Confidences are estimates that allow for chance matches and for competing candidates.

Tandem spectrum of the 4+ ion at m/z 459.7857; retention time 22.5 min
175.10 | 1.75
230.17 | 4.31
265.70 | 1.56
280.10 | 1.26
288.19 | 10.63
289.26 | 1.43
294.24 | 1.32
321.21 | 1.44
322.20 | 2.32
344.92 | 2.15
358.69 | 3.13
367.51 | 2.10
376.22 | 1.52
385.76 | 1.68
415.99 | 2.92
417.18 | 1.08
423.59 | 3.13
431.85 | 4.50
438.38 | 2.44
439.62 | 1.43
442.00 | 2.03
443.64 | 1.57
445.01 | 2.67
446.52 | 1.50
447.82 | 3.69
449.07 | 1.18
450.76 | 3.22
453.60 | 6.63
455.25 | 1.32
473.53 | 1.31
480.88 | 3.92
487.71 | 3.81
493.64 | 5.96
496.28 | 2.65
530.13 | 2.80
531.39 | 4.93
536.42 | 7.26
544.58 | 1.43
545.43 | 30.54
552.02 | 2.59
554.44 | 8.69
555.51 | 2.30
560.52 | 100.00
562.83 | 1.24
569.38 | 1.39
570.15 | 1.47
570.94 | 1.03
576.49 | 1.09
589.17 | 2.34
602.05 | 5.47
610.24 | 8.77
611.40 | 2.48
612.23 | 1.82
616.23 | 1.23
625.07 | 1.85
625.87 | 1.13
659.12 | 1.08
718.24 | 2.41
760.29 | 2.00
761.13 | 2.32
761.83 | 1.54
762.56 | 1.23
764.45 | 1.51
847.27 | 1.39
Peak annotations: 431.85 -> y3^2+ +EK(tmt)K(tmt) | 496.28 -> y4^2+ +E | 560.52 -> y5^2+ +E
What it could be:
* (tmt)-K(tmt)EEEEK(tmt)K(tmt) - 0.98
Formula: C70[13C]16H146N14[15N]4O24; Precursor mass error: -2.1 ppm; Cleavages seen: 3 of 6; Precursor neutral mass: 1835.114 Da

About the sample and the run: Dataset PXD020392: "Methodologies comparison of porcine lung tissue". The sample was obtained from Sus scrofa domesticus. Experimental condition: material: lung tissue; tmt mix: control and hydrogen sulfide inhalation lung samples; fraction: fraction 4. Proteins were cut into peptides with trypsin. Fragmentation by CID; spectra measured on Orbitrap Fusion Lumos. Expect fragment mass errors of up to 0.5 m/z.